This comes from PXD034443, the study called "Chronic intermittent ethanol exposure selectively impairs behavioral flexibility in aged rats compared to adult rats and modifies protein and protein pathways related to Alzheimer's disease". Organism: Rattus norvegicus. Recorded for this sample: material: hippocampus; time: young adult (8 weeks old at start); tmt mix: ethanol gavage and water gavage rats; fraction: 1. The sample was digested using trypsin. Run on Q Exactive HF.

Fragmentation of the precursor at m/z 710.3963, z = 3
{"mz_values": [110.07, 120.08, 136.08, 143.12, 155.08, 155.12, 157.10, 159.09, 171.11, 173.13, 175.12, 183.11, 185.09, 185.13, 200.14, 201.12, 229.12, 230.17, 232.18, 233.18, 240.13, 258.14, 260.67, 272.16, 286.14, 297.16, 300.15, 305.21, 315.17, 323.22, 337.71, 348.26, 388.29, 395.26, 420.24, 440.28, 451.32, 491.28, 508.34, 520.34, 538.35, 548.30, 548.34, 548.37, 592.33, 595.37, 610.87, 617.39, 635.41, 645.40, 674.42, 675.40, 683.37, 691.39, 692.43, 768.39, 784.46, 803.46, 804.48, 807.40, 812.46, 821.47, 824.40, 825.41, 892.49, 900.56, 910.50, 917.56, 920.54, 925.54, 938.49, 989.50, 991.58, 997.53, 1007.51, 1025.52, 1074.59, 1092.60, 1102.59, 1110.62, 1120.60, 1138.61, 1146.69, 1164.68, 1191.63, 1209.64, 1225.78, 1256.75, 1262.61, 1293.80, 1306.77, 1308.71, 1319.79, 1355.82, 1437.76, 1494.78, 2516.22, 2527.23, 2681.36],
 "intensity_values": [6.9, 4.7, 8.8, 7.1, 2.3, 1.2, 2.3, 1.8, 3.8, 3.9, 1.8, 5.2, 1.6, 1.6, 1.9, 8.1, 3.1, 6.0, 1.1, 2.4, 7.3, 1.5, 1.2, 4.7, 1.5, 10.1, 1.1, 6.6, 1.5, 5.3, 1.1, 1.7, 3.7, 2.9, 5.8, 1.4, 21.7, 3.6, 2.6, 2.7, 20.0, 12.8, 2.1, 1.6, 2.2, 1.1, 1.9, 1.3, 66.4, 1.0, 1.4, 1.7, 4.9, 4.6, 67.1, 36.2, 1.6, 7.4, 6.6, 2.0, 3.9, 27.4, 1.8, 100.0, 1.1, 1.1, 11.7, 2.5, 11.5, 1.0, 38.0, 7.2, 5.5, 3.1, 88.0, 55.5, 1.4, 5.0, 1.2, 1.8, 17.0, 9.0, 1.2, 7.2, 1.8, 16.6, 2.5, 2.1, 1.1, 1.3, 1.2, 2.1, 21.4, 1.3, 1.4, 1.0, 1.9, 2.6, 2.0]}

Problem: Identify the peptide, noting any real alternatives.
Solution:
* [TMTpro]-DAGYGGISLAVEGPSK[TMTpro], probability 0.99

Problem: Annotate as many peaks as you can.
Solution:
y1: 451.32
y2: 538.35
y3: 635.41
y4: 692.43
y5: 821.47
y6: 920.54
y7: 991.58
b1: 420.24
b2: 491.28
b3: 548.30
b5: 768.39
b6: 825.41
b7: 938.49
b8: 1025.52
b9: 1138.61
b10: 1209.64
b11: 1308.71
b12: 1437.76
b13: 1494.78
y2-18: 520.34
y2-18^2+: 260.67
y3-18: 617.39
y4-18: 674.42
y4-17: 675.40
y4-18^2+: 337.71
y5-18: 803.46
b6-18: 807.40
b8-18: 1007.51
b9-18: 1120.60
b10-18: 1191.63
a7: 910.50
a8: 997.53
a9: 1110.62
int GI-28: 143.12
int GP: 155.08
int PS-28: 157.10
int GI: 171.11
int IS-28: 173.13
int IS-18: 183.11
int PS: 185.09
int LA: 185.13
int IS: 201.12
int VE: 229.12
int GIS-18: 240.13
int GIS: 258.14
int SLA: 272.16
int VEG: 286.14
int AVE: 300.15
int GGIS: 315.17
Imm-Y: 136.08
cleaved tag: 305.21